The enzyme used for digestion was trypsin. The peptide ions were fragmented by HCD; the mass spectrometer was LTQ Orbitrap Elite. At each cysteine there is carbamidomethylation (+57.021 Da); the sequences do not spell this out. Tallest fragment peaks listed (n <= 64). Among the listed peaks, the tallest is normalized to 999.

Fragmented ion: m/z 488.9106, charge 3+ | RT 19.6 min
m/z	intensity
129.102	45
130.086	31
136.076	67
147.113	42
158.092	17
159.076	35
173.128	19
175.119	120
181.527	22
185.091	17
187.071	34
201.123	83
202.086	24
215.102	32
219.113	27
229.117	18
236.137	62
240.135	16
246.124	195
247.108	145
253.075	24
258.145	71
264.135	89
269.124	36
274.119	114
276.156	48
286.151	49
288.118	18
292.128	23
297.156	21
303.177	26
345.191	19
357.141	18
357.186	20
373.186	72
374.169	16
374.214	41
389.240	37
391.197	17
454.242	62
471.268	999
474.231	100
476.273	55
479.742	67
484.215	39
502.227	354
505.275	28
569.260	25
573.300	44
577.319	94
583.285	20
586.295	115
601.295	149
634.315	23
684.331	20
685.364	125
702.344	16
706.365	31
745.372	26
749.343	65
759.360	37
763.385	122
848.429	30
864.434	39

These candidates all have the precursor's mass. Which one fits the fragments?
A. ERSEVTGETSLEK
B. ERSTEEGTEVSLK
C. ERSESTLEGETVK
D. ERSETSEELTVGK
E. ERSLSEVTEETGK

Candidate A. Matched b and y ion counts: 14 for A, 4 for B, 5 for C, 4 for D and 6 for E.

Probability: 99%
Fragment annotation: 147.113 (y1); 276.156 (y2); 389.240 (y3); 476.273 (y4); 577.319 (y5); 706.365 (y6); 763.385 (y7); 864.434 (y8); 286.151 (b2); 373.186 (b3); 502.227 (b4); 601.295 (b5); 702.344 (b6); 759.360 (b7); 129.102 (y1-H2O); 130.086 (y1-NH3); 258.145 (y2-H2O); 745.372 (y7-H2O); 269.124 (b2-NH3); 484.215 (b4-H2O); 583.285 (b5-H2O); 684.331 (b6-H2O); 345.191 (a3); 474.231 (a4); 573.300 (a5); 288.118 (int. TGE)